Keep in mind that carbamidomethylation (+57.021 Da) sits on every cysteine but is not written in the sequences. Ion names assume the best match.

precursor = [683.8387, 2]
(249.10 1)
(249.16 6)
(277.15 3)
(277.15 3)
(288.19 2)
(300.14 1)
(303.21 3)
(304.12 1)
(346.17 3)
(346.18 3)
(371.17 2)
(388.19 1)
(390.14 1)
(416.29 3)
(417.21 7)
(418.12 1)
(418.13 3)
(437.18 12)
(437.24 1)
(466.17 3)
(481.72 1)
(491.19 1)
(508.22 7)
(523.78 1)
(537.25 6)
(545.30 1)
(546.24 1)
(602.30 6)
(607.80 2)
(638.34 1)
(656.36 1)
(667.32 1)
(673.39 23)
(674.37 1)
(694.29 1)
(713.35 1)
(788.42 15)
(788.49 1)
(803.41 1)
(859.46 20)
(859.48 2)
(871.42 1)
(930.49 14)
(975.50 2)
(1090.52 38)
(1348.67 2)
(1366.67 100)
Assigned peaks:
* 303.21 = y2
* 416.29 = y3
* 673.39 = y6
* 788.42 = y7
* 859.46 = y8
* 930.49 = y9
* 1090.52 = y10
* 602.30 = y11++
* 277.15 = b2
* 437.18 = b3
* 508.22 = b4
* 694.29 = b6
* 656.36 = y6-NH3
* 537.25 = y10-NH3++
* 249.16 = a2
* 1366.67 = precursor
* 418.13 = CAAD internal
Best candidate: YLCAADGAELRK
Certainty: 99%
Modified residues: only the fixed ones
Elemental formula: C58H95N17O19S
Precursor error: -6.0 ppm
Matched intensity: 83%
Cleavages seen: 8 of 11
Specificity: one end was not made by the enzyme

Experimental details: The protease here was trypsin.